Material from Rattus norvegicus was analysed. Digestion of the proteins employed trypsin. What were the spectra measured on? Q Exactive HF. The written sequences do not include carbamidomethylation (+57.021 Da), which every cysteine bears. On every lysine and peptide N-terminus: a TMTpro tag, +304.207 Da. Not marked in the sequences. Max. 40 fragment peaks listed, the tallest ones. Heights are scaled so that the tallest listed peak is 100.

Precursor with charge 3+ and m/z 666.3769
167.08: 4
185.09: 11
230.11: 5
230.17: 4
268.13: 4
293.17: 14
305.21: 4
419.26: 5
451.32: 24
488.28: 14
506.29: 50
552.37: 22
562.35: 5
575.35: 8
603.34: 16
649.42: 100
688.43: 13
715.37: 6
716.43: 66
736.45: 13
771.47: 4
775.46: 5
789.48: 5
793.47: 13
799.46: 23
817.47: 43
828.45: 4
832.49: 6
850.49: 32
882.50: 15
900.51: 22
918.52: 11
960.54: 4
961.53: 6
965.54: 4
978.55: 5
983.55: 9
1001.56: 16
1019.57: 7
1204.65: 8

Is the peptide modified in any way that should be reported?
None.

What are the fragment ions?
451.32: y_1
552.37: y_2
649.42: y_3
736.45: y_4
793.47: y_5
850.49: y_6
978.55: y_7
419.26: b_2
506.29: b_3
603.34: b_4
716.43: b_5
817.47: b_6
918.52: b_7
1019.57: b_8
1204.65: b_10
775.46: y_5-H2O
832.49: y_6-H2O
960.54: y_7-H2O
961.53: y_7-NH3
488.28: b_3-H2O
799.46: b_6-H2O
900.51: b_7-H2O
1001.56: b_8-H2O
575.35: a_4
688.43: a_5
789.48: a_6
167.08: int(SP-H2O)
185.09: int(SP)
230.11: int(TQ)
305.21: intact tag

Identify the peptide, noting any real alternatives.
GGSPLTTTQGGSPTK
Match confidence: high

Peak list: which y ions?
y1, y2, y3, y4, y5, y6 and y7.

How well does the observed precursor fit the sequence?
The deviation from the calculated m/z of 666.3768 is +0.1 ppm.

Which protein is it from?
Catenin delta 2 (Ctnnd2, F1M787), residues 262 to 276.